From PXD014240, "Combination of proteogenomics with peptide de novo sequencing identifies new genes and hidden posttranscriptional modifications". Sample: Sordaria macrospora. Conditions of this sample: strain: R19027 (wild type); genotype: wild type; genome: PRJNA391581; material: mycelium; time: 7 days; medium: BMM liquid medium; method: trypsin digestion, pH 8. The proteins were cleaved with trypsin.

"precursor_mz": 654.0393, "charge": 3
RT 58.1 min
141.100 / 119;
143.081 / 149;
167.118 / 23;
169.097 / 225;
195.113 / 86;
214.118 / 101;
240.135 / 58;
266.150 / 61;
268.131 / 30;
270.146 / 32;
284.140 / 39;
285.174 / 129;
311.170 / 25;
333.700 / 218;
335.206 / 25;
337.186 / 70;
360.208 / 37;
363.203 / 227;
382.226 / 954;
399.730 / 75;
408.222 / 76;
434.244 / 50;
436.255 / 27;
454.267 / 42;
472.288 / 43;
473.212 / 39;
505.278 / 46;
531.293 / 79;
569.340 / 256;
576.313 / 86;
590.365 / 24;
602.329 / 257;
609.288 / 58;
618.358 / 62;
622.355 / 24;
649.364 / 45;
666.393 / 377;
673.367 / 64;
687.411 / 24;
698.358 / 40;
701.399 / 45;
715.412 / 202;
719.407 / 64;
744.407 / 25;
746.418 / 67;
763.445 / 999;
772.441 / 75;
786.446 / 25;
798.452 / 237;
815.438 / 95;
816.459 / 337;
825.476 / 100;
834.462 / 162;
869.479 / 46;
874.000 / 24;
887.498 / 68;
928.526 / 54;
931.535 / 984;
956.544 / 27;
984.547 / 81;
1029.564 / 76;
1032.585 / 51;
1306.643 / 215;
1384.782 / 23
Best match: AAAPPPAPAALTPAPPPPVTR
Confidence in the match: 0.99
Modified residues: none | Chemical formula: C91H146N24O24 | Calculated mass: 1959.0942 Da | Intensity explained: 72% | Bond coverage: 15 of 20 | Protein: GTPase-activating protein GYP5 (SMACR_06265, A0A8S8ZK03) | Protein positions: 235-255 | Taxon: Sordaria macrospora | Observed mass: 1959.096 Da | Specificity: one end was not made by the enzyme
Identified fragments:
y7: 763.445
y9: 931.535
y7^2+: 382.226
y6: 666.393
y5: 569.340
internal APPP: 363.203
internal AP: 169.097
y6^2+: 333.700
b2: 143.081
y5^2+: 285.174
internal AP-CO: 141.100
b3: 214.118
y17^2+: 825.476
b10: 815.438
internal PP: 195.113
b7: 576.313
internal PPPAPA: 531.293
b5: 408.222
b12: 1029.564
internal AAPP: 337.186
y7-NH3: 746.418
b8: 673.367
y15-H2O^2+: 719.407
internal APP: 266.150
internal AAP: 240.135
b11: 928.526
y10: 1032.585
b6: 505.278
y6-NH3: 649.364
y4: 472.288
internal PAALT: 454.267
internal TPA: 270.146
b9: 744.407
b4: 311.170
y18^2+: 874.000
y14: 1384.782
internal PP-CO: 167.118